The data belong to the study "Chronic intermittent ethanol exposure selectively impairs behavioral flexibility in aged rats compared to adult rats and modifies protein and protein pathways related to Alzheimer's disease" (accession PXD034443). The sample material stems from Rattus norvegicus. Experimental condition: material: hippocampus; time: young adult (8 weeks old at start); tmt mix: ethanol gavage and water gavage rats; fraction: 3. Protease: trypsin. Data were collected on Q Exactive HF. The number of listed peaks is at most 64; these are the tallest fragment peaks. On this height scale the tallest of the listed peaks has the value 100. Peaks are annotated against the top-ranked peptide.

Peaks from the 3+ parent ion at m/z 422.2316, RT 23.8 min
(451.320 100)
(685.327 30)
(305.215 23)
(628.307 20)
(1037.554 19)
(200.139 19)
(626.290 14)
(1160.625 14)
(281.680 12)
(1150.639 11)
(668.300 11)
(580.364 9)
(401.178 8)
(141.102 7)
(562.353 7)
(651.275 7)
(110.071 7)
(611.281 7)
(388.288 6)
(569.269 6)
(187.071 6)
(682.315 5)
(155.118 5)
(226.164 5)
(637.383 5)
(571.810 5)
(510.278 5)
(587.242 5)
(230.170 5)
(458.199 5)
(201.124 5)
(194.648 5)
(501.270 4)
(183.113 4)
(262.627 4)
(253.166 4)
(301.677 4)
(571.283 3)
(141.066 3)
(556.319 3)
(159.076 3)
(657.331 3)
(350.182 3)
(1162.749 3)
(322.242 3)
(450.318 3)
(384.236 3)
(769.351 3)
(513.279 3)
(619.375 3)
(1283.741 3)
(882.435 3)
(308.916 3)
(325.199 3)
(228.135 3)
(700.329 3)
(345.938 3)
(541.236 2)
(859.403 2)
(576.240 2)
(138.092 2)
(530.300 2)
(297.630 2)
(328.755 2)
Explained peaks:
* 451.320 = y1 +K[TMTpro]
* 226.164 = y1++
* 580.364 = y2 +E
* 637.383 = y3 +G
* 1037.554 = y6 +RED
* 1150.639 = y7 +L
* 228.135 = b2 +NL
* 384.236 = b3 +R
* 513.279 = b4 +E
* 628.307 = b5 +D
* 685.327 = b6 +G
* 562.353 = y2-H2O
* 281.680 = y2-H2O++
* 619.375 = y3-H2O
* 510.278 = y6-H2O++
* 611.281 = b5-NH3
* 668.300 = b6-NH3
* 200.139 = a2
* 657.331 = a6
* 159.076 = internal GE-CO
* 187.071 = internal GE
* 401.178 = internal RED
* 458.199 = internal REDG
* 305.215 = whole tag
Proposed sequence: NLREDGEK[TMTpro]
Match probability: 99%
Chemical formula: C46[13C]7H90N14[15N]2O19 | Precursor mass error: -1.1 ppm | Share of listed intensity explained: 64% | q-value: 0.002 | Stretches of unproven order: none